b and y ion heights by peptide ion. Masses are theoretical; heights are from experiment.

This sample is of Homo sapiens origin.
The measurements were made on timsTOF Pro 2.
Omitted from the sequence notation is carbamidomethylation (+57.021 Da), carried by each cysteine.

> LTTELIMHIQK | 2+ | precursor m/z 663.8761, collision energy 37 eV
388.255 : 0.85 "y3"
445.229 : 0.67 "b4"
525.314 : 1.00 "y4"
656.355 : 0.56 "y5"
671.397 : 0.69 "b6"
769.439 : 0.65 "y6"
802.438 : 0.29 "b7"
882.523 : 0.84 "y7"
1011.566 : 0.54 "y8"
1052.581 : 0.95 "b9"
1112.613 : 0.67 "y9"
1213.661 : 0.35 "y10"

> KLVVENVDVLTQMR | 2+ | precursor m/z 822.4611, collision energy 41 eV
341.255 : 0.76 "b3"
434.218 : 0.53 "y3"
440.323 : 0.78 "b4"
535.266 : 0.15 "y4"
648.350 : 0.59 "y5"
683.409 : 0.45 "b6"
747.418 : 0.69 "y6"
782.477 : 0.42 "b7"
862.445 : 0.20 "y7"
897.504 : 0.73 "b8"
961.514 : 0.76 "y8"
996.572 : 0.54 "b9"
1075.556 : 0.64 "y9"
1204.599 : 1.00 "y10"
1303.667 : 0.52 "y11"
1402.736 : 0.15 "y12"
1515.820 : 0.48 "y13"

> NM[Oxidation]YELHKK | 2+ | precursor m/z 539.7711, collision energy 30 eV
425.149 : 0.54 "b3"
525.351 : 0.85 "y4"
554.192 : 1.00 "b4"
654.393 : 0.60 "y5"
804.334 : 0.64 "b6"
817.457 : 0.73 "y6"

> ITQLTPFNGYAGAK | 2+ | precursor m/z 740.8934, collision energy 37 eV
275.171 : 0.72 "y3"
343.198 : 0.49 "b3"
346.208 : 0.46 "y4"
456.282 : 0.40 "b4"
557.329 : 0.39 "b5"
566.293 : 0.24 "y6"
680.336 : 0.51 "y7"
827.405 : 0.62 "y8"
924.457 : 1.00 "y9"
1025.505 : 0.32 "y10"
1135.578 : 0.29 "b10"
1138.589 : 0.74 "y11"
1266.648 : 0.42 "y12"

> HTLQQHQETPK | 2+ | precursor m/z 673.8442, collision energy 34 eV
239.114 : 0.71 "b2"
345.213 : 0.63 "y3"
480.257 : 0.66 "b4"
602.314 : 0.45 "y5"
608.315 : 1.00 "b5"
1002.475 : 0.50 "b8"
1103.523 : 0.08 "b9"
1108.575 : 0.38 "y9"

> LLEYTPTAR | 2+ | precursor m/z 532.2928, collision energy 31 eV
227.175 : 0.38 "b2"
356.218 : 0.29 "b3"
444.257 : 0.90 "y4"
519.281 : 0.44 "b4"
545.304 : 0.40 "y5"
708.367 : 0.52 "y6"
837.410 : 1.00 "y7"
950.494 : 0.30 "y8"

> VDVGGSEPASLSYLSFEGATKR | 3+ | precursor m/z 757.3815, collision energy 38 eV
215.103 : 0.33 "b2"
314.171 : 0.53 "b3"
371.193 : 0.66 "b4"
504.777 : 0.82 "y9++"
532.320 : 0.47 "y5"
644.289 : 0.44 "b7"
729.883 : 0.58 "y13++"
765.402 : 0.45 "y14++"
808.431 : 0.39 "y7"
813.928 : 0.53 "y15++"
878.449 : 0.43 "y16++"
895.463 : 0.73 "y8"
921.965 : 0.44 "y17++"
950.476 : 0.64 "y18++"
978.987 : 1.00 "y19++"
1008.547 : 0.32 "y9"
1028.521 : 0.48 "y20++"
1099.527 : 0.51 "b12"
1171.611 : 0.29 "y10"
1258.643 : 0.34 "y11"
1371.727 : 0.29 "y12"
1458.759 : 0.48 "y13"
1529.796 : 0.42 "y14"

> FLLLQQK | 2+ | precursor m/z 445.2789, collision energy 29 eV
403.230 : 0.69 "y3"
487.328 : 0.44 "b4"
516.314 : 0.65 "y4"
615.386 : 0.60 "b5"
629.398 : 1.00 "y5"
742.482 : 0.52 "y6"

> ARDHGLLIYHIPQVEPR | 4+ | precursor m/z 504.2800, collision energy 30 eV
240.619 : 0.51 "b4++"
269.130 : 0.37 "b5++"
272.172 : 0.42 "y2"
343.172 : 0.42 "b3"
363.201 : 0.55 "y6++"
382.214 : 0.67 "b7++"
401.214 : 0.56 "y3"
438.756 : 0.53 "b8++"
480.231 : 0.70 "b4"
488.272 : 0.47 "y8++"
500.283 : 0.21 "y4"
520.288 : 0.27 "b9++"
537.253 : 0.34 "b5"
588.817 : 0.07 "b10++"
626.346 : 0.20 "y10++"
628.341 : 0.21 "y5"
650.337 : 0.40 "b6"
682.888 : 0.43 "y11++"
725.394 : 1.00 "y6"
739.430 : 0.17 "y12++"
763.421 : 0.06 "b7"
838.478 : 0.26 "y7"
876.505 : 0.13 "b8"
920.497 : 0.11 "b16++"
975.537 : 0.25 "y8"
1039.568 : 0.03 "b9"
1138.600 : 0.13 "y9"